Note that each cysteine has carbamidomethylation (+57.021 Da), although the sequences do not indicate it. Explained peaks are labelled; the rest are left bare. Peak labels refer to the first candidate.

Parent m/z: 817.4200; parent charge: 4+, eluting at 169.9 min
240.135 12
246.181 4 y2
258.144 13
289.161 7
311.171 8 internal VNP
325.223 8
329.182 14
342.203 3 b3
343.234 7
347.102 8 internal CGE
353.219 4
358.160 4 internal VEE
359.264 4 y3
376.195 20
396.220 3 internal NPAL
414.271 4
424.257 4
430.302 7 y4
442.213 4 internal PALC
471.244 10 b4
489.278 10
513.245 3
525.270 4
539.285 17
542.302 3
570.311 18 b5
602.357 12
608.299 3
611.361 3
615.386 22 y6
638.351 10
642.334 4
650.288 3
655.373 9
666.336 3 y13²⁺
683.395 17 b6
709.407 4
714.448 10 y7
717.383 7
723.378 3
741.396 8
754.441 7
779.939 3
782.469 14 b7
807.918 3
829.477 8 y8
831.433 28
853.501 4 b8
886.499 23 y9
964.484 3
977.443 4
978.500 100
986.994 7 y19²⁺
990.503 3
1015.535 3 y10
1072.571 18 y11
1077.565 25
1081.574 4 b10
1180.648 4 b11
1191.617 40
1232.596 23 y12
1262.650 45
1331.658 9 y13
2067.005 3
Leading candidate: LVEEVLVANNVNPALCSLVCGEGDVGQALVK - 0.99
Mods: only the fixed ones
Chemical formula: C140H236N38O47S2
Monoisotopic mass: 3265.6686 Da
Mass error: -5.4 ppm
From protein: Putative aldehyde dehydrogenase family 7 member A1 homolog (alh-9, P46562)
Position in protein: 223-253
Order not fixed by the main ion series: L1-E3, P13-L18, G26-Q27, V30-K31

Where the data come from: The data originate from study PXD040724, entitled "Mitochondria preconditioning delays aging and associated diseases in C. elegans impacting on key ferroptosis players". The sample under study is from Caenorhabditis elegans. Proteolysis: trypsin. Run on Q Exactive.